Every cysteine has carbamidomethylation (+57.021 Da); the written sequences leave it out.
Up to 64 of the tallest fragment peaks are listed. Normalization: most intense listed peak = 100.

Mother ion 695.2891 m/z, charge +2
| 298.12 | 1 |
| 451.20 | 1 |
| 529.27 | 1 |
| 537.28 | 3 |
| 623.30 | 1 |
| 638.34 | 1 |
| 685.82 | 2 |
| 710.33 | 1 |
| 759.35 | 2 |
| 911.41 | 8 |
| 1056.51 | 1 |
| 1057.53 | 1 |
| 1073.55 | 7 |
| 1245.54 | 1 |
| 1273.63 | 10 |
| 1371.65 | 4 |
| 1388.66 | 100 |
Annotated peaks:
623.30	y(7)
710.33	y(8)
911.41	y(11)
1245.54	y(15)
298.12	b(5)-H2O
First choice: SGGGGYGGSSGGYGGGR (probable)
Mods: none; Molecular formula: C55H80N20O23; Monoisotopic mass: 1388.5705 Da; Error: -4.9 ppm; Intensity explained: 9%; Cleavages seen: 4 of 16; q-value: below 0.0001

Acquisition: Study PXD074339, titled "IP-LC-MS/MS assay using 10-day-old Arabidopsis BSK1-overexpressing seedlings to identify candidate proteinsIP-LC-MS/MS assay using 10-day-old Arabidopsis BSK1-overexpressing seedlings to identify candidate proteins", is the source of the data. Source species: Arabidopsis thaliana. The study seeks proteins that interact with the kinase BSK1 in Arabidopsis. The sample: material: seedlings; time: 10 days; extract: anti-GFP immunoprecipitation. The proteins had been digested by trypsin. The instrument in this experiment was timsTOF Pro; ions were fragmented by CID.